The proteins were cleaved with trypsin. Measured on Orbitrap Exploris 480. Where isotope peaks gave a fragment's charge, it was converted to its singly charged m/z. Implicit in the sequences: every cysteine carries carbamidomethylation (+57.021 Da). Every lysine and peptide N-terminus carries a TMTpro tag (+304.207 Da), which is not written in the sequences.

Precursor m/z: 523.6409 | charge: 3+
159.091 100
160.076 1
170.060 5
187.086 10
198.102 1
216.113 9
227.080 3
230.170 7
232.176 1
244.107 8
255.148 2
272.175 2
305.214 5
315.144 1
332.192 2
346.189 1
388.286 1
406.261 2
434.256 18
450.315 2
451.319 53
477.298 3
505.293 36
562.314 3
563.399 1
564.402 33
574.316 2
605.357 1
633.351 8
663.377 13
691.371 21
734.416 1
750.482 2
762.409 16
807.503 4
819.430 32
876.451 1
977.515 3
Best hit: EAWAGWLK, near certain
Chemical formula: C63[13C]14H115N13[15N]4O17
Monoisotopic mass: 1567.9008 Da
Matched intensity: 86%
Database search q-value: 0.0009
Order not shown by the fragments: none
Ion assignments:
159.091,W immonium
451.319,y1
505.293,b2
564.402,y2
819.430,b5
691.371,b3
434.256,b1
762.409,b4
663.377,a3
216.113,int GW-CO
244.107,int GW
305.214,cleaved tag
807.503,y4
477.298,a2
750.482,y3
406.261,a1
734.416,a4
315.144,int WAG